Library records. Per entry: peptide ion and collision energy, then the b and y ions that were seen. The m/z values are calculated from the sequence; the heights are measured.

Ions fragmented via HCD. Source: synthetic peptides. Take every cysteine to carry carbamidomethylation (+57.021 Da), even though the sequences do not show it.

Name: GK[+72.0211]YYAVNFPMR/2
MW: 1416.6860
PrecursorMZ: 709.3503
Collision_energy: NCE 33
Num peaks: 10
175.119 649 y1+
258.145 999 b2+
403.212 93 y3+
421.208 296 b3+
550.281 95 y4+
664.324 134 y5+
763.392 173 y6+
834.429 244 y7+
997.492 463 y8+
1160.556 103 y9+

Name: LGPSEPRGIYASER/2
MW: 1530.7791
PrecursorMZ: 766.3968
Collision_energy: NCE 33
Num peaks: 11
171.113 6 b2+
175.119 90 y1+
304.162 3 y2+
355.198 7 b4+
391.194 4 y3+
625.294 159 y5+
737.394 178 b7+
738.378 73 y6+
794.416 999 b8+
795.400 296 y7+
907.500 526 b9+

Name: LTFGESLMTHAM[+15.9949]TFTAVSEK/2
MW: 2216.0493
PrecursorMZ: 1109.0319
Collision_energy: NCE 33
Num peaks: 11
147.113 336 y1+
215.139 257 b2+
276.155 245 y2+
363.187 999 y3+
462.256 380 y4+
533.293 274 y5+
634.341 228 y6+
781.409 225 y7+
1100.529 264 y10+
1237.588 190 y11+
1338.636 217 y12+

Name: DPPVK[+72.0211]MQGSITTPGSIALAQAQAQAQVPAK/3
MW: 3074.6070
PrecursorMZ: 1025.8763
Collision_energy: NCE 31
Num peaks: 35
104.051 4 imm. M
147.113 126 y1+
213.087 13 b2+
218.150 73 y2+
310.140 58 b3+
315.203 999 y3+
409.208 54 b4+
414.271 188 y4+
542.330 34 y5+
563.284 10 b10++
605.831 20 y12++
609.324 98 b5+
613.367 106 y6+
613.808 7 b11++
664.332 22 b12++
740.365 121 b6+
741.425 110 y7+
784.885 4 b15++
812.462 81 y8+
868.423 77 b7+
874.986 73 y18++
876.945 5 b17++
933.487 25 b18++
940.521 197 y9+
1011.558 108 y10+
1125.561 82 b10+
1139.617 102 y11+
1168.102 8 b23++
1210.654 152 y12+
1323.738 19 y13+
1327.656 163 b12+
1383.745 17 y27++
1394.775 39 y14+
1507.859 9 y15+
1748.965 9 y18+

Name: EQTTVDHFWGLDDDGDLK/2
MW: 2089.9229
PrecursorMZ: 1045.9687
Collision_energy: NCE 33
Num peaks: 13
147.113 807 y1+
258.108 637 b2+
260.197 999 y2+
432.245 488 y4+
547.272 367 y5+
662.299 374 y6+
709.323 337 y12++
777.326 415 y7+
811.358 248 b7+
947.432 776 y9+
1133.511 674 y10+
1280.579 510 y11+
1961.888 300 y17+

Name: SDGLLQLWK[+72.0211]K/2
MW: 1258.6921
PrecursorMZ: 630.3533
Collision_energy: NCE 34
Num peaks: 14
147.113 288 y1+
203.066 391 b2+
260.088 999 b3+
347.229 669 y2+
373.172 267 b4+
486.256 74 b5+
533.308 514 y3+
614.314 33 b6+
646.392 413 y4+
774.451 394 y5+
887.535 730 y6+
913.478 24 b8+
1000.619 48 y7+
1057.641 165 y8+

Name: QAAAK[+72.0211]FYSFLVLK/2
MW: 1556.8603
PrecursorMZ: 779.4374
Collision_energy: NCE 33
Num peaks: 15
136.074 232 imm. Y
147.113 791 y1+
200.103 545 b2+
260.197 578 y2+
271.140 395 b3+
342.177 301 b4+
359.265 391 y3+
472.349 168 y4+
619.418 188 y5+
706.450 332 y6+
869.513 689 y7+
1016.582 999 y8+
1216.698 378 y9+
1287.735 390 y10+
1358.772 352 y11+

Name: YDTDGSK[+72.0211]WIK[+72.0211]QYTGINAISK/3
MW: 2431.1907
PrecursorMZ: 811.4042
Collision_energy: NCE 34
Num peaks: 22
147.113 383 y1+
234.145 481 y2+
279.098 379 b2+
347.229 170 y3+
380.145 67 b3+
402.235 45 y8++
418.266 163 y4+
495.172 73 b4+
532.309 288 y5+
645.393 110 y6+
669.814 41 b10++
702.414 430 y7+
803.462 773 y8+
839.342 171 b7+
894.410 222 b14++
966.525 687 y9+
1025.421 199 b8+
1077.557 999 y18++
1094.584 336 y10+
1138.505 185 b9+
1294.700 196 y11+
1338.621 74 b10+

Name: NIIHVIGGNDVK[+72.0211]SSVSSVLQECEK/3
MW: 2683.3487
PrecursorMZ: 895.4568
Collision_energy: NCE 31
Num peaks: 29
147.113 431 y1+
218.597 37 y3++
228.134 305 b2+
276.155 109 y2+
341.218 72 b3+
459.761 48 b9++
478.277 185 b4+
496.740 14 y8++
517.275 73 b10++
566.809 7 b11++
577.346 351 b5+
666.867 150 b12++
690.430 332 b6+
710.383 23 b13++
747.451 111 b7+
753.899 38 b14++
804.473 130 b8+
846.949 9 b16++
890.465 203 b17++
940.949 27 y16++
996.542 7 b19++
997.970 13 y18++
1033.542 526 b10+
1060.571 32 b20++
1132.611 999 b11+
1205.108 9 b22++
1229.118 68 y22++
1332.727 69 b12+
1419.759 25 b13+